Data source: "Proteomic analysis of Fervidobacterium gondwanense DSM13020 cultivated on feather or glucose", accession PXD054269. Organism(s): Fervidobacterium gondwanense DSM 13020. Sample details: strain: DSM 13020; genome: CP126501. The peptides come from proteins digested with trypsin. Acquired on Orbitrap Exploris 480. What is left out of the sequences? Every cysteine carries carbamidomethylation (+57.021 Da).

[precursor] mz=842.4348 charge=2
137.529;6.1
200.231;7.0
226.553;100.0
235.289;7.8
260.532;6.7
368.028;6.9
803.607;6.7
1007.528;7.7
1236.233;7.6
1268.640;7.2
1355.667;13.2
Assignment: QTVSFNLGEIGVYEK - tentative
Precursor neutral mass: 1682.855 Da
Ions assigned: y_9 1007.528, y_11 1268.640, y_12 1355.667